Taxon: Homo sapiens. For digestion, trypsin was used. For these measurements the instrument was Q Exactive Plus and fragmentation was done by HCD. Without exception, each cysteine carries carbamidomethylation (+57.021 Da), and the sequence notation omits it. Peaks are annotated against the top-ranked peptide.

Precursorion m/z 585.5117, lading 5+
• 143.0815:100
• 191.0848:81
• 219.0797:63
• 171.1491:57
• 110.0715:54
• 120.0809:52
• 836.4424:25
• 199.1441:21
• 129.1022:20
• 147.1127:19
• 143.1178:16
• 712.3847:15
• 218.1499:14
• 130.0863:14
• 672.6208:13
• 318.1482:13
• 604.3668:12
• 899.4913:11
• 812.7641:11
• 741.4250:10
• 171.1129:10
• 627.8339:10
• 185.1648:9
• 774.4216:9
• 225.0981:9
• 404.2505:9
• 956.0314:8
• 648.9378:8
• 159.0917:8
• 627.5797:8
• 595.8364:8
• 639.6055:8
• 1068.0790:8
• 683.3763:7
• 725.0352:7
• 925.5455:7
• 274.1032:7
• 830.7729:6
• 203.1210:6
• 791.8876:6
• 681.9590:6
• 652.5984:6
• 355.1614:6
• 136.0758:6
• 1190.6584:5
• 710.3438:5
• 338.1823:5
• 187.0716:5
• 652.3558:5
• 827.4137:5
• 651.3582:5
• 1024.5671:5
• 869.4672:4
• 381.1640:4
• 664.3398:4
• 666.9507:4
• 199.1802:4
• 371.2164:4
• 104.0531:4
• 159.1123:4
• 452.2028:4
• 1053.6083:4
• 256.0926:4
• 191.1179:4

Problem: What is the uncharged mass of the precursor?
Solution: 2922.522 Da, from (m/z − 1.00728) × 5.

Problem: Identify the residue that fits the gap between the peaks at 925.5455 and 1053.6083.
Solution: It works out to 128.0628, which fits glutamine (Q) (residue mass 128.0586).

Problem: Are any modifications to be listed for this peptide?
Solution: Modifications to report: none.

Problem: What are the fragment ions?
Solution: 104.0531 = imm M, 110.0715 = imm H, 129.1022 = y1-H2O, 130.0863 = y1-NH3, 143.1178 = internal VA-CO, 147.1127 = y1, 159.1123 = y3++, 171.1129 = internal VA, 171.1491 = internal VV-CO, 187.0716 = internal AD, 191.0848 = a2, 199.1441 = internal VV, 218.1499 = y2, 219.0797 = b2, 225.0981 = internal SH, 256.0926 = internal ADS-H2O, 274.1032 = internal ADS, 318.1482 = b3, 338.1823 = internal SHI, 371.2164 = y7++, 404.2505 = y4, 595.8364 = y11++, 604.3668 = y6, 651.3582 = y12-NH3++, 683.3763 = y18+++, 712.3847 = y19+++, 741.4250 = y7, 774.4216 = y21+++, 812.7641 = y22+++, 836.4424 = y23+++, 869.4672 = y24+++, 899.4913 = y16++, 925.5455 = y9, 956.0314 = y17++, 1024.5671 = y18++, 1053.6083 = y10, 1068.0790 = y19++, 1190.6584 = y11

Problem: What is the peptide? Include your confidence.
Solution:
- SMVVADSVSHITQHLQHQALHSISVAK: high

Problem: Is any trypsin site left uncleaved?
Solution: None were missed.